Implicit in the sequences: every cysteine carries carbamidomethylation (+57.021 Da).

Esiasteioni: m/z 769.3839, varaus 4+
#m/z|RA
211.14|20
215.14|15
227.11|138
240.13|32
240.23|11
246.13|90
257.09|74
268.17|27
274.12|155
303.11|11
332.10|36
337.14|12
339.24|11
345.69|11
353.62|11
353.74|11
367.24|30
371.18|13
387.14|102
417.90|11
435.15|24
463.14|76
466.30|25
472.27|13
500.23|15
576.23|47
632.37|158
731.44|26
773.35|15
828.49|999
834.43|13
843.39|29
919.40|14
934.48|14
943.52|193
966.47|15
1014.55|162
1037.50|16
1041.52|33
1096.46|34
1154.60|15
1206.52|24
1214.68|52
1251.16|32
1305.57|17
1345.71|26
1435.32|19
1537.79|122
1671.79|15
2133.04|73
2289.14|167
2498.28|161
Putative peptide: ICGGGMPIGVVCGDKDIMSLADPVSIREK 90%
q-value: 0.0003
Residues whose order the peaks leave open: I1-C2, G3-M6, P7-I8, C12-I17, S19-L20, S25-K29
Fragment annotation: y5 = 632.37 | y6 = 731.44 | y7 = 828.49 | y8 = 943.52 | y8^2 = 472.27 | y9 = 1014.55 | y11 = 1214.68 | y12 = 1345.71 | y19 = 2133.04 | y21 = 2289.14 | y27^3 = 934.48 | b2 = 274.12 | b6 = 576.23 | b9 = 843.39 | b11 = 1041.52 | a2 = 246.13 | int PI = 211.14 | int PIG = 268.17 | int GGGM = 303.11 | int CGGG = 332.10 | int PIGV = 367.24 | int PIGVV = 466.30

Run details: The biological source of the sample is Nitrososphaera viennensis EN76. Sample conditions: strain: EN76; material: cells; treatment: copper limitation (TETA chelator); time: 13 days; extract: TRIzol protein extract. Protein cleavage by trypsin. MS used: Q Exactive Plus. Fragments with a clear isotope pattern were recalculated as singly charged ions.